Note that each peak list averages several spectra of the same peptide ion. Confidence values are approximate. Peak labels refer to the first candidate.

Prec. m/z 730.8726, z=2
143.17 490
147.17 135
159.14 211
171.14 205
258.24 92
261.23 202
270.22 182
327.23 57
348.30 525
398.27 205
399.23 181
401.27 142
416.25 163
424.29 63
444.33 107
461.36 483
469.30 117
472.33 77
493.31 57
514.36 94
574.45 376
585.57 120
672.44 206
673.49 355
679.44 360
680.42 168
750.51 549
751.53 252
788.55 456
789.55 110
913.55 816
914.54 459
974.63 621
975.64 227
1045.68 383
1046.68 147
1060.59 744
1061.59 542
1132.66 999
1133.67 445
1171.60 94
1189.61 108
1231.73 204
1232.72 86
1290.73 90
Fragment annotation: 147.17 [y1 +K], 261.23 [y2 +N], 348.30 [y3 +S], 461.36 [y4 +L], 574.45 [y5 +L], 673.49 [y6 +V], 788.55 [y7 +D], 974.63 [y8 +W], 1045.68 [y9 +A], 1132.66 [y10 +S], 1231.73 [y11 +V], 416.25 [b4], 444.33 [y4-NH3], 514.36 [y9-H2O^2], 398.27 [b4-H2O], 469.30 [b5-H2O], 159.14 [imm W], 789.55 [y7 13C], 975.64 [y8 13C], 1046.68 [y9 13C], 1133.67 [y10 13C], 1232.72 [y11 13C]
Best candidate: NDVSAWDVLLSNK - 99%
Modifications: none
Chemical formula: C64H101N17O22
Share of listed intensity explained: 52%

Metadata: The analysed material came from Zea mays. Acquired with HCD fragmentation. The fragment scans are low resolution (about ±0.5 m/z).